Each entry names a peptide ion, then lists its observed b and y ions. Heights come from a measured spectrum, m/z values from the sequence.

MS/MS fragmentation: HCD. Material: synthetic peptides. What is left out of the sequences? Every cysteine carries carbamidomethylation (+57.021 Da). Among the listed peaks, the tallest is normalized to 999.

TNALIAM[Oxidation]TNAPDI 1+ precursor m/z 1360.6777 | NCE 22
513.303 44 b5
731.376 116 b7
777.345 84 y7
832.423 98 b8
848.382 153 y8
946.466 97 b9
961.466 36 y9
1017.503 999 b10
1229.583 44 b12

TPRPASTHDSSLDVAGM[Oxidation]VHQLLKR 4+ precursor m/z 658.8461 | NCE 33
175.119 744 y1
199.108 125 b2
303.214 102 y2
397.753 257 y6^2
416.298 131 y3
424.722 251 b8^2
447.288 76 y7^2
482.236 999 b9^2
525.752 473 b10^2
529.382 181 y4
549.316 177 y9^2
569.268 208 b11^2
584.835 215 y10^2
634.369 322 y11^2
641.335 242 y17^3
657.441 382 y5
683.323 597 b13^2
691.882 309 y12^2
711.378 595 b7
732.857 235 b14^2
748.424 122 y13^2
768.376 202 b15^2
791.940 170 y14^2
794.500 360 y6
796.887 206 b16^2
820.088 97 b23^3
835.456 254 y15^2
892.970 259 y16^2
1168.662 92 y10

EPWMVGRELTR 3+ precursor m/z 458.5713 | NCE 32
175.119 114 y1
227.103 5 b2
276.167 20 y2
337.701 13 y5^2
366.212 683 y6^2
389.251 41 y3
415.746 753 y7^2
481.266 961 y8^2
518.293 67 y4
574.306 999 y9^2
622.832 31 y10^2
674.394 11 y5
731.416 7 y6

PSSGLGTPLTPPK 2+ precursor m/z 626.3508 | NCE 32
147.113 85 y1
185.092 235 b2
244.166 188 y2
272.124 47 b3
329.146 87 b4
341.218 999 y3
442.230 43 b5
442.266 57 y4
499.251 16 b6
600.299 48 b7
652.403 170 y6
753.451 37 y7
810.472 267 y8
911.483 63 b10
923.556 37 y9
980.578 91 y10
1067.609 184 y11
1154.642 161 y12

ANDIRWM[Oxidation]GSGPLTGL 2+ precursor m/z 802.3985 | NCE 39
132.102 551 y1
186.087 371 b2
189.123 832 y2
290.171 451 y3
301.114 736 b3
414.198 81 b4
452.211 28 b7^2
480.721 31 b8^2
500.308 83 y5
552.748 55 b10^2
570.299 657 b5
601.275 32 b11^2
756.379 188 b6
903.414 180 b7
960.436 91 b8
1047.468 141 b9
1104.489 999 b10
1314.626 48 b12

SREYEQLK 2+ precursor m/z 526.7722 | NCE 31
147.113 470 y1
244.140 45 b2
260.197 230 y2
333.148 113 b5^2
373.183 39 b3
388.255 57 y3
397.177 83 b6^2
453.719 17 b7^2
483.256 6 y7^2
517.298 22 y4
536.246 147 b4
665.289 638 b5
680.361 42 y5
793.348 999 b6
906.432 403 b7

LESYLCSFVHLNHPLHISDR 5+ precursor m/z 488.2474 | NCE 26
175.119 86 y1
243.134 374 b2
245.635 12 y4^2
279.824 22 y7^3
290.146 6 y2
314.164 136 y5^2
330.166 127 b3
370.706 11 y6^2
377.178 78 y3
401.219 8 y10^3
419.233 316 y7^2
446.906 197 y11^3
479.928 205 y12^3
487.762 83 y8^2
490.262 86 y4
493.229 155 b4
528.951 187 y13^3
544.783 66 y9^2
557.962 782 y14^3
601.325 116 y10^2
606.313 133 b5
611.306 999 y15^3
627.321 114 y5
649.000 473 y16^3
649.989 129 b16^3
669.855 197 y11^2
675.332 11 b11^2
703.355 39 y17^3
719.389 86 y12^2
740.405 17 y6
792.923 43 y13^2
836.439 95 y14^2
837.458 90 y7
916.455 28 y15^2
974.517 9 y8

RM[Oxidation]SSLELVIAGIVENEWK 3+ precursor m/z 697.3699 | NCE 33
147.113 90 y1
333.192 187 y2
360.671 74 b6^2
417.213 339 b7^2
459.240 10 y7^2
462.235 55 y3
466.747 370 b8^2
478.208 15 b4
523.289 125 b9^2
558.808 83 b10^2
576.278 180 y4
587.318 39 b11^2
591.292 54 b5
705.320 280 y5
720.334 602 b6
804.389 427 y6
833.419 999 b7
917.473 158 y7
932.487 982 b8
974.494 707 y8
1045.531 471 y9
1158.615 159 y10
1173.630 117 b11